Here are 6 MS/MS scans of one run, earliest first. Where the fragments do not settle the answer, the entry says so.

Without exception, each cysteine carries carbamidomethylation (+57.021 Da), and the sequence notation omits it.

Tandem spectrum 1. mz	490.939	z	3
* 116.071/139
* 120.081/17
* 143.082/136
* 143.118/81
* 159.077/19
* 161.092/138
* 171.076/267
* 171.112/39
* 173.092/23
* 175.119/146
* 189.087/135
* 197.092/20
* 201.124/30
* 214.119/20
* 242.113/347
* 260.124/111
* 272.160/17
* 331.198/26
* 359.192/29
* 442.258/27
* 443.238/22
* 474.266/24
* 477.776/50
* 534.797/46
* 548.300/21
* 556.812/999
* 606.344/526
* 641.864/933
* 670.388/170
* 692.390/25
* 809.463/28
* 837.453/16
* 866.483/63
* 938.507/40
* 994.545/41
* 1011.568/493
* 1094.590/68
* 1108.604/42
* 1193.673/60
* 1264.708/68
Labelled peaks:
175.119 y1 +R
474.266 y4 +GLE
670.388 y6 +PV
442.258 y8(2+) +GR
477.776 y9(2+) +A
1011.568 y10 +G
556.812 y11(2+) +T
606.344 y12(2+) +V
641.864 y13(2+) +A
692.390 y14(2+) +T
189.087 b2 +ST
260.124 b3 +A
359.192 b4 +V
809.463 y7-NH3
866.483 y8-NH3
994.545 y10-NH3
548.300 y11-NH3(2+)
1193.673 y12-H2O
1264.708 y13-H2O
171.076 b2-H2O
242.113 b3-H2O
161.092 a2
331.198 a4
143.118 AV-CO internal
159.077 TG internal
171.112 AV internal
173.092 TA internal
201.124 VT internal
272.160 TAV internal
Proposed peptide: STAVTGAGRPVGLER - 0.99
Calculated monoisotopic mass: 1469.7950 Da | Explained intensity: 90% | Stretches of unproven order: G8-R9, P10-V11, G12-E14

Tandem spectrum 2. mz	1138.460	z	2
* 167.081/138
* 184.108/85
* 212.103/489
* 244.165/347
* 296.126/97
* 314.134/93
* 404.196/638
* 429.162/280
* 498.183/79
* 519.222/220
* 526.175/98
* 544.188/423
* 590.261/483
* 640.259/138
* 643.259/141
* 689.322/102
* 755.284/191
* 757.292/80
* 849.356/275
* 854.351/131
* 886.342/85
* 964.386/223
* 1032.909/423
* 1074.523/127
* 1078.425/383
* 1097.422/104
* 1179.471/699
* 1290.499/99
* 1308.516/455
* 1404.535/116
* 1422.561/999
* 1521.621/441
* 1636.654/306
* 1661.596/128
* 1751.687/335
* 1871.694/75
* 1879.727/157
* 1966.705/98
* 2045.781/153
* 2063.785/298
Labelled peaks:
244.165 y2 +PK
404.196 y3 +C
519.222 y4 +D
590.261 y5 +A
689.322 y6 +V
849.356 y7 +C
964.386 y8 +D
1078.425 y9 +N
1179.471 y10 +T
1308.516 y11 +E
1422.561 y12 +N
1521.621 y13 +V
1636.654 y14 +D
1751.687 y15 +D
1032.909 y18(2+) +PSE
212.103 b2 +PN
640.259 b6
755.284 b7 +D
854.351 b8 +V
1290.499 y11-H2O
1404.535 y12-H2O
184.108 a2
296.126 PSE-H2O internal
314.134 PSE internal
429.162 PSED internal
544.188 PSEDD internal
643.259 PSEDDV internal
Proposed peptide: PNPSEDDVNETNDCVADCPK - 0.99
Calculated monoisotopic mass: 2274.9005 Da | Explained intensity: 84% | Stretches of unproven order: P1-N2, P3-E5, P19-K20

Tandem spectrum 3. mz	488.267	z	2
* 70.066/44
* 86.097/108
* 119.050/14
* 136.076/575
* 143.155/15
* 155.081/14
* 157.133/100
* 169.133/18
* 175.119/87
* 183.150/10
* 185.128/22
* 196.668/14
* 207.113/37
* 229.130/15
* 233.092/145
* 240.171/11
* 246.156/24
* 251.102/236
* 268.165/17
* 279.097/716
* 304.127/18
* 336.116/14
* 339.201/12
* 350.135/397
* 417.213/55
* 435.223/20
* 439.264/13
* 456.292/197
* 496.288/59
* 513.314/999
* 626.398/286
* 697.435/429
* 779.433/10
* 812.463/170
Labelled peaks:
175.119 y1 +R
246.156 y2 +A
456.292 y4 +PI
513.314 y5 +G
626.398 y6 +I
697.435 y7 +A
812.463 y8 +D
279.097 b2 +YD
350.135 b3 +A
229.130 y2-NH3
439.264 y4-NH3
496.288 y5-NH3
251.102 a2
155.081 GP internal
157.133 AI-CO internal
185.128 AI internal
268.165 IGP internal
339.201 AIGP internal
70.066 imm. P
86.097 imm. L/I
136.076 imm. Y
Proposed peptide: YDAIGPIAR - 0.99
Calculated monoisotopic mass: 974.5185 Da | Explained intensity: 92% | Stretches of unproven order: P6-I7

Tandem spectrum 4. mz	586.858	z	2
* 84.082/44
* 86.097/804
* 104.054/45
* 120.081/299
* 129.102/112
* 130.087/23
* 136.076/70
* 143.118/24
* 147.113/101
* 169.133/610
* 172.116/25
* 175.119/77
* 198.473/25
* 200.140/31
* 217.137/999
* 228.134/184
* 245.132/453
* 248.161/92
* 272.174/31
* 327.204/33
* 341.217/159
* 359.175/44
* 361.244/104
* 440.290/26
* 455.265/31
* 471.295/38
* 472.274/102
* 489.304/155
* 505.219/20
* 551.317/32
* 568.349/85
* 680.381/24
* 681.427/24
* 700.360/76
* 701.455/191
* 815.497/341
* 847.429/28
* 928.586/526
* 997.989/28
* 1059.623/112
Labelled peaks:
147.113 y1 +K
248.161 y2 +T
361.244 y3 +L
489.304 y4 +Q
701.455 y6 +LV
815.497 y7 +N
928.586 y8 +L
1059.623 y9 +M
245.132 b2 +IM
129.102 y1-H2O
130.087 y1-NH3
471.295 y4-H2O
472.274 y4-NH3
217.137 a2
200.140 LN-CO internal
228.134 LN internal
327.204 NLV internal
341.217 LNL internal
359.175 MLN internal
440.290 LNLV internal
455.265 NLVQ internal
84.082 imm. K-NH3
86.097 imm. L/I
104.054 imm. M
Proposed peptide: IMLNLVQLTK - 0.99
Calculated monoisotopic mass: 1171.6999 Da | Explained intensity: 76% | Stretches of unproven order: L5-V6

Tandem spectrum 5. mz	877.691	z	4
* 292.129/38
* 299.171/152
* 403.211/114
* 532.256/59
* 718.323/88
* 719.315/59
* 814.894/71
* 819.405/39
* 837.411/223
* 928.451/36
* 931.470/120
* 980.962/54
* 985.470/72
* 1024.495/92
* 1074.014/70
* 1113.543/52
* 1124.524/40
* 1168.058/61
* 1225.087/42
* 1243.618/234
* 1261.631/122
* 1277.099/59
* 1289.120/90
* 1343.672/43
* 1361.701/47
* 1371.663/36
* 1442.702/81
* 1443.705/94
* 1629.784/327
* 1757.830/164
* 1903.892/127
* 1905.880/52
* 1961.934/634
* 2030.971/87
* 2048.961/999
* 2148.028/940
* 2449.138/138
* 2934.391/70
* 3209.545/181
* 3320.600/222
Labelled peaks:
403.211 y3 +PMR
532.256 y4 +E
718.323 y6 +GE
928.451 y8 +PI
985.470 y9 +G
1371.663 y12 +TRE
1442.702 y13 +A
814.894 y14(2+) +W
1903.892 y16 +FQ
980.962 y17(2+) +G
1024.495 y18(2+) +S
1074.014 y19(2+) +V
299.171 b3 +AVQ
931.470 b8
1261.631 b11 +KDS
2030.971 y18-NH3
1243.618 b11-H2O
1343.672 b12-NH3
292.129 SGF internal
1443.705 y13 13C
Proposed peptide: AVQYLNEIKDSVVSGFQWATREGPIGEEPMR picked at isotope +1 - 0.99
Calculated monoisotopic mass: 3505.7300 Da | Explained intensity: 29% | Stretches of unproven order: A1-Q3, Y4-I8, K9-S11, F16-Q17, T20-E22, P24-I25, G26-E27, P29-R31

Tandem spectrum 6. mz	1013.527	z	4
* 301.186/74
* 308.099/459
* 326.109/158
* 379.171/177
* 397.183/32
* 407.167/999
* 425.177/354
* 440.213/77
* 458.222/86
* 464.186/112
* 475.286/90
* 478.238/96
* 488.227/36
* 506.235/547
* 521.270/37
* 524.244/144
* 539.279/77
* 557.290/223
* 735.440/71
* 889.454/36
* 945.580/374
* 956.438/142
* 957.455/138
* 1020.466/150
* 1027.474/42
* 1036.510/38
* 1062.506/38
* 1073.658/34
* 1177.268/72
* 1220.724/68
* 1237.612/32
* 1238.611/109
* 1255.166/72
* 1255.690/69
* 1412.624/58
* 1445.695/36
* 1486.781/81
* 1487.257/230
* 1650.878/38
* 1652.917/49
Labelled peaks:
475.286 y5
735.440 y7 +FL
945.580 y9 +PI
1073.658 y10 +K
1220.724 y11 +F
1650.878 y15
308.099 b3-NH3
407.167 b4-NH3
506.235 b5-NH3
1062.506 b11-NH3
458.222 PSSSV internal
464.186 PHND internal
557.290 PSSSVV internal
Proposed peptide: GH[Oxidation]NVVPSSSVVPHNDPTLLFTNAGMNQFKPIFLGTIGK picked at isotope +1 - 0.30 / GHNVVPSSSVVPHNDPTLLFTNAGM[Oxidation]NQFKPIFLGTIGK picked at isotope +1 - 0.10

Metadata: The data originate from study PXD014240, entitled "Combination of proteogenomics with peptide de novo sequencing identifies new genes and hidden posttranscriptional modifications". The biological source of the sample is Sordaria macrospora. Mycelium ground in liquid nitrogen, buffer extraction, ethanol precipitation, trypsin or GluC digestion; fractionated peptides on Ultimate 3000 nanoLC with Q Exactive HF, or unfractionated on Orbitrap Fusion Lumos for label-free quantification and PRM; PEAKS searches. Sample conditions: strain: R19027 (wild type); genotype: wild type; genome: PRJNA391581; material: mycelium; time: 7 days; medium: BMM liquid medium; method: trypsin digestion, pH 8. Proteins were subjected to digestion with trypsin.